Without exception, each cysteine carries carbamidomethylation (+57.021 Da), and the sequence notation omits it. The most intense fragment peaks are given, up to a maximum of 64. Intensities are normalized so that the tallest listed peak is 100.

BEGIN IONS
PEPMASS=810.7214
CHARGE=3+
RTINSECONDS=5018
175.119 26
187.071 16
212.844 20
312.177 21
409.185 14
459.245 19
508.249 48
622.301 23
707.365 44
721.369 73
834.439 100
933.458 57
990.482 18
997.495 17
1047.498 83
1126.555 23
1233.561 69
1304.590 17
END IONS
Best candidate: GVDHVNVIYEAGEGGPETFFHR
Probability: 99%
Modifications: none; Molecular formula: C109H156N30O34; Theoretical neutral mass: 2429.1400 Da; Error: +1.0 ppm; Explained intensity: 97%; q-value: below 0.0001; Precursor neutral mass: 2429.142 Da
Matched peaks:
  175.12 y_1
  312.18 y_2
  459.25 y_3
  707.37 y_5
  933.46 y_7
  990.48 y_8
  1047.50 y_9
  1233.56 y_11
  1304.59 y_12
  409.19 b_4
  508.25 b_5
  622.30 b_6
  721.37 b_7
  834.44 b_8
  997.50 b_9
  1126.56 b_10
  187.07 GE internal

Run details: The sample was taken from Microbacterium sp. Recorded for this sample: strain: Viu2A. Protein cleavage by trypsin. Analysis was carried out on Q Exactive HF.